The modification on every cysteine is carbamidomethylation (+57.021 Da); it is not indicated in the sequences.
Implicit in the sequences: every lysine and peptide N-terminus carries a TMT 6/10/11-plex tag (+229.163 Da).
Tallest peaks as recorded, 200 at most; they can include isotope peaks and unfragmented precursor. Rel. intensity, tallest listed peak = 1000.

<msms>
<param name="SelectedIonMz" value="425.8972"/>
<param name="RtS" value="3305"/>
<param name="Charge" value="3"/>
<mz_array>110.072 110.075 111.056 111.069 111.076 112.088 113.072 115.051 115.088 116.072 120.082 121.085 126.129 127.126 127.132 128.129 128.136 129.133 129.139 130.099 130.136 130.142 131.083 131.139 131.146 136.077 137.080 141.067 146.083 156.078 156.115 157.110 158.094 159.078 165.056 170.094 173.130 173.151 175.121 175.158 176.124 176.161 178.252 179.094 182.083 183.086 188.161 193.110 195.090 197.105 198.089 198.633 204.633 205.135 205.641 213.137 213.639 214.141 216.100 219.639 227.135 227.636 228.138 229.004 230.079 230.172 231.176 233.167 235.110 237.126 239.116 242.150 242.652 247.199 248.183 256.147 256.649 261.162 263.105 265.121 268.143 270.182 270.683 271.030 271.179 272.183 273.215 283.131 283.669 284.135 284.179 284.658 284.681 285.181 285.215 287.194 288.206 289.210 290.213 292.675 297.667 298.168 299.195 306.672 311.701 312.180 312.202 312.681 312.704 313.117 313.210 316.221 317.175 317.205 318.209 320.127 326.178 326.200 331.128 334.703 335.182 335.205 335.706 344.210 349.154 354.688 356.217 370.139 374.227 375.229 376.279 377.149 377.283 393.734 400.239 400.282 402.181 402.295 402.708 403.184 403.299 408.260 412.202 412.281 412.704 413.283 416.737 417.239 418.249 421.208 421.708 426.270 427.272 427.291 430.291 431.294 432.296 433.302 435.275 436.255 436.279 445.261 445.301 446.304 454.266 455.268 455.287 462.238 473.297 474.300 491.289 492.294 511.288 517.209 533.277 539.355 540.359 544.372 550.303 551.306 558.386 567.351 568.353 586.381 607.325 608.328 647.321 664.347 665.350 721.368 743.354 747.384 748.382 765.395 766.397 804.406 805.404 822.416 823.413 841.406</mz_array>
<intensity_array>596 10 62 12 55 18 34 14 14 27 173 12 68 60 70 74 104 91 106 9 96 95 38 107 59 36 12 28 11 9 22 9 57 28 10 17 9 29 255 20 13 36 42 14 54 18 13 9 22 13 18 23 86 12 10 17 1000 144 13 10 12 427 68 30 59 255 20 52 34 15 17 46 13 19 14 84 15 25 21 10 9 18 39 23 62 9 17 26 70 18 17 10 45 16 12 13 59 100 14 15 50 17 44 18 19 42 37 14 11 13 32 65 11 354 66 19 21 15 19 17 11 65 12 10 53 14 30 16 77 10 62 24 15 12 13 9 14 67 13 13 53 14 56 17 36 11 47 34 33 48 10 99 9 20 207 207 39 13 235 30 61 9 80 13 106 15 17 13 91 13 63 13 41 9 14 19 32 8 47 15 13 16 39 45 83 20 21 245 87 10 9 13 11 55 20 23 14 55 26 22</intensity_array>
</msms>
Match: HSADNSFLR 75% / SHADNSFLR 10%
Neutral mass: 1274.670 Da
Matched peaks (best match): 110.072 -> imm H, 227.636 -> b2++, 175.121 -> y1, 230.172 -> tag ion, 435.275 -> y3, 120.082 -> imm F, 131.139 -> reporter, 454.266 -> b2, 129.139 -> reporter, 128.136 -> reporter, 130.136 -> reporter, 130.142 -> reporter, 129.133 -> reporter, 128.129 -> reporter, 127.132 -> reporter, 228.138 -> b2++ 13C, 126.129 -> reporter, 271.179 -> y2-NH3, 436.279 -> y3 13C, 127.126 -> reporter, 131.146 -> reporter, 288.206 -> y2, 158.094 -> y1-NH3, 412.202 -> b6-H2O++, 822.416 -> y7, 349.154 -> internal-NSF, 421.208 -> b6++, 412.704 -> b6-H2O++ 13C, 418.249 -> y3-NH3, 436.255 -> b2-H2O, 823.413 -> y7 13C, 804.406 -> y7-H2O, 841.406 -> b6, 231.176 -> tag ion 13C, 112.088 -> imm R-NH3, 455.268 -> b2 13C, 805.404 -> y7-H2O 13C, 462.238 -> internal-NSFL, 402.708 -> y7-H2O++, 176.124 -> y1 13C, 121.085 -> imm F 13C, 421.708 -> b6++ 13C, 157.110 -> y1-H2O, 272.183 -> y2-NH3 13C

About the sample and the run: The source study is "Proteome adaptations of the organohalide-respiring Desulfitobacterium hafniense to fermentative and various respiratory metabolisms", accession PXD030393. The sample comes from Desulfitobacterium hafniense DCB-2. Experimental condition: strain: DCB-2; material: cells; extract: OFF-Gel peptide fraction; fraction: 09. Protease for the digest: trypsin. The spectra come from Orbitrap Fusion Lumos, and fragmentation was by HCD.